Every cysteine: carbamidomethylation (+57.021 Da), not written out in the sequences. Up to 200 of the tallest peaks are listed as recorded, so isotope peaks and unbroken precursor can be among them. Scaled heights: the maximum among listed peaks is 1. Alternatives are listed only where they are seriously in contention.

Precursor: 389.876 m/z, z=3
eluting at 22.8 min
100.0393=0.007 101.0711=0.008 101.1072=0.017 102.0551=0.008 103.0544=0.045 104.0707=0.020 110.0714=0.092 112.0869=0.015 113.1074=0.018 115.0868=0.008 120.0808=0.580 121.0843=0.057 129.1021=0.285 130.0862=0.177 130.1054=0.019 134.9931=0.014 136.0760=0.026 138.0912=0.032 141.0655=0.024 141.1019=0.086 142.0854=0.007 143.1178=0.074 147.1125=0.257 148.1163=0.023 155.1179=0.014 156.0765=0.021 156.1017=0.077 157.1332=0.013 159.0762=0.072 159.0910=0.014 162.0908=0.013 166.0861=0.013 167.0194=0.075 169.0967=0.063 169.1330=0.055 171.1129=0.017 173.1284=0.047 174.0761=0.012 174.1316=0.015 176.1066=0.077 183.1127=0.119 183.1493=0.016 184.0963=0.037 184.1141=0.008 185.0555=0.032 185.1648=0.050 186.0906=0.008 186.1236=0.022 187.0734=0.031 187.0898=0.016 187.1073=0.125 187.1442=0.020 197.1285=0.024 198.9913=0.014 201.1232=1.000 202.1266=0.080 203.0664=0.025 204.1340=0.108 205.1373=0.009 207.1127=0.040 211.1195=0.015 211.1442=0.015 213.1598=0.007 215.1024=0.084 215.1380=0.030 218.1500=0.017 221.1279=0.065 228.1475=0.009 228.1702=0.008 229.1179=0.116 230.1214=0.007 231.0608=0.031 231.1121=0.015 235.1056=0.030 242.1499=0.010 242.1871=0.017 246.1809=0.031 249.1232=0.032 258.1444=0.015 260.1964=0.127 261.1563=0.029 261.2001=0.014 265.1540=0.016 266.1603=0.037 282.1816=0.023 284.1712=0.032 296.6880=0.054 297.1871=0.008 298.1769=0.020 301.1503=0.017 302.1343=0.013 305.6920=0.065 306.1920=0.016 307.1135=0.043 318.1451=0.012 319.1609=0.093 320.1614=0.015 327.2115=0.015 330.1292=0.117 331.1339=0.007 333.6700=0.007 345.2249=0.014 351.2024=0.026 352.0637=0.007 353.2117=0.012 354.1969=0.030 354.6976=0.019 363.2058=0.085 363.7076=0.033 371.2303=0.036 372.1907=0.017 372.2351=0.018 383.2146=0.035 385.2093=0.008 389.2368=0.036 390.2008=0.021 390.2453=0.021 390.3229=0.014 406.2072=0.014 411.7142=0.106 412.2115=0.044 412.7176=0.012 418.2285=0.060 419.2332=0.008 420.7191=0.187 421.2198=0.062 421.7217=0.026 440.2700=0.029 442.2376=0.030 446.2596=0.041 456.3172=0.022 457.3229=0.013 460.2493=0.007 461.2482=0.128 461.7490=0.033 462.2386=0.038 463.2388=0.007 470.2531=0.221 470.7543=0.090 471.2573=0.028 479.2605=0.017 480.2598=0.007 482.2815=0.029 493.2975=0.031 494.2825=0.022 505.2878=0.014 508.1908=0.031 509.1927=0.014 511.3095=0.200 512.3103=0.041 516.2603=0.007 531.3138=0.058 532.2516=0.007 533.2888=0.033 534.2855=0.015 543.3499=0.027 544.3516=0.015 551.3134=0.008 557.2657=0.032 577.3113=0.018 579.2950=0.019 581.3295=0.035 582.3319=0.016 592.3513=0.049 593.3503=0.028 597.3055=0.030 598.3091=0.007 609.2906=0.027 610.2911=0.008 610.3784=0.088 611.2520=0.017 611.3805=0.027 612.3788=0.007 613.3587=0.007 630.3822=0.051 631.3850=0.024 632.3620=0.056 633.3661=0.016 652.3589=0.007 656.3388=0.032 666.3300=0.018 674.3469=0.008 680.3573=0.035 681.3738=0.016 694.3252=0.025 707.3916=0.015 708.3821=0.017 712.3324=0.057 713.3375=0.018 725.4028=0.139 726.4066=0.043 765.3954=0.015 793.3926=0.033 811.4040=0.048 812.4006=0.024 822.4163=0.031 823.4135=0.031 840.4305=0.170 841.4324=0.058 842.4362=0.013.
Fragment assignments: 147.1125 y1, 284.1712 y2, 440.2700 y3, 511.3095 y4, 610.3784 y5, 305.6920 y5++, 725.4028 y6, 363.2058 y6++, 840.4305 y7, 420.7191 y7++, 470.2531 y8++, 229.1179 b2, 129.1021 y1-H2O, 130.0862 y1-NH3, 266.1603 y2-H2O, 493.2975 y4-H2O, 494.2825 y4-NH3, 707.3916 y6-H2O, 708.3821 y6-NH3, 354.1969 y6-H2O++, 822.4163 y7-H2O, 411.7142 y7-H2O++, 461.2482 y8-H2O++, 201.1232 a2, 143.1178 internal VA-CO, 171.1129 internal VA, 185.1648 internal LV-CO, 187.1073 internal VD-CO, 203.0664 internal DD-CO, 213.1598 internal LV, 215.1024 internal VD, 231.0608 internal DD, 327.2115 internal VAR, 330.1292 internal VDD, 442.2376 internal DVAR, 101.1072 imm(K), 110.0714 imm(H), 112.0869 imm(R-NH3), 130.1054 y1-H2O isotope, 148.1163 y1 isotope, 202.1266 a2 isotope, 230.1214 b2 isotope, 306.1920 y5++ isotope, 331.1339 internal VDD isotope, 354.6976 y6-H2O++ isotope, 363.7076 y6++ isotope, 421.2198 y7++ isotope, 421.7217 y7++ 2nd isotope, 461.7490 y8-H2O++ isotope, 470.7543 y8++ isotope, 471.2573 y8++ 2nd isotope, 512.3103 y4 isotope, 611.3805 y5 isotope, 612.3788 y5 2nd isotope, 726.4066 y6 isotope, 823.4135 y7-H2O isotope, 841.4324 y7 isotope, 842.4362 y7 2nd isotope
Call: DLVDDVARHK (very high, 99%)
Explained intensity: 52% | Backbone bonds with an ion: 8 of 9 | From protein: Phospholipid-transporting ATPase IC (ATP8B1, O43520) | Protein positions: 159-168 | Protein's organism: Homo sapiens | Order taken from the database: D1-L2

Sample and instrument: The analysed material came from Homo sapiens. Sample conditions: method: Q Exactive, LC-MS/MS. The protease used was trypsin. Fragmentation by HCD.